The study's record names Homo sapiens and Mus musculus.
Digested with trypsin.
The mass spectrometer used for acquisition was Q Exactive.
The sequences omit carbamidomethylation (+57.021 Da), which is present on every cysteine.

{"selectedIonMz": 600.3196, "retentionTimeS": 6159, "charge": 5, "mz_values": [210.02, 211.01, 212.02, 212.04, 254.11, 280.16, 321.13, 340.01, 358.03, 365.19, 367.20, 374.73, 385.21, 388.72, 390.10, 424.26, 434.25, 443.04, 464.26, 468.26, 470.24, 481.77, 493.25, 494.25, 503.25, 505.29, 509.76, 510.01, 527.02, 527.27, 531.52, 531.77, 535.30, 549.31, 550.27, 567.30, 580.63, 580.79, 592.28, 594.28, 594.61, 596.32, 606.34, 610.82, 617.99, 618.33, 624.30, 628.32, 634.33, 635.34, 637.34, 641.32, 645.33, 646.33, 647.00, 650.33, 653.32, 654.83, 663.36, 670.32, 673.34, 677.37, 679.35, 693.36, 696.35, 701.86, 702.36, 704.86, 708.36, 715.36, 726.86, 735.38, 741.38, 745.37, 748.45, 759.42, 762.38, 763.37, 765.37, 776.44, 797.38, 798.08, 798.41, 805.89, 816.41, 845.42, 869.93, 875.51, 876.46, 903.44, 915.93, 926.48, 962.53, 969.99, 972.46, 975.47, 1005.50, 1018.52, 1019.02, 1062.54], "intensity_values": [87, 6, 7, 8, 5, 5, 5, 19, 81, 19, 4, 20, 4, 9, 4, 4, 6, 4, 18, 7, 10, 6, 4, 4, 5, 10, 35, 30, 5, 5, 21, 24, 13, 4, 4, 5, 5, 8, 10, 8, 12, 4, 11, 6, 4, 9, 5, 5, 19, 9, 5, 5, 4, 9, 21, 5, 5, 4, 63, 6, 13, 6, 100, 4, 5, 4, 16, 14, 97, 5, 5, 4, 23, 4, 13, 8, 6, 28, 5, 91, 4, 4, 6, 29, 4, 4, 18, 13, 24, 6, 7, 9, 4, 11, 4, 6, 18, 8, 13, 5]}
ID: LNHVAAGLVSPSLKSDTSSKEIEEAMKR
How sure: 99%
Modifications: none | Chemical formula: C127H217N37O44S | Calculated monoisotopic mass: 2996.5601 Da | Precursor error: +0.5 ppm | Explained intensity: 57% | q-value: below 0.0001 | Neutral mass: 2996.562 Da | Order not shown by the fragments: L1-H3, S15-D16, T17-S18, M26-R28
Peak identities: 365.19 -> b3 | 385.21 -> int. SPSL | 388.72 -> b8^2 | 434.25 -> y3 | 464.26 -> b4 | 470.24 -> y12^3 | 481.77 -> b10^2 | 494.25 -> y8-18^2 | 503.25 -> y8^2 | 505.29 -> y4 | 535.30 -> b5 | 567.30 -> y9^2 | 606.34 -> b6 | 610.82 -> y10^2 | 617.99 -> y16^3 | 618.33 -> y16^3 isotope | 628.32 -> int. PSLKSD | 634.33 -> y5 | 645.33 -> y11-18^2 | 646.33 -> b7-17 | 647.00 -> y17^3 | 663.36 -> b7 | 679.35 -> y18^3 | 704.86 -> y12^2 | 708.36 -> y19^3 | 741.38 -> y20^3 | 745.37 -> y6-18 | 748.45 -> a8 | 759.42 -> b8-17 | 763.37 -> y6 | 776.44 -> b8 | 797.38 -> y14-17^2 | 798.08 -> y22^3 | 798.41 -> y22^3 isotope | 805.89 -> y14^2 | 869.93 -> y15^2 | 875.51 -> b9 | 876.46 -> y7 | 926.48 -> y16^2 | 969.99 -> y17^2 | 1005.50 -> y8 | 1018.52 -> y18^2 | 1019.02 -> y18^2 isotope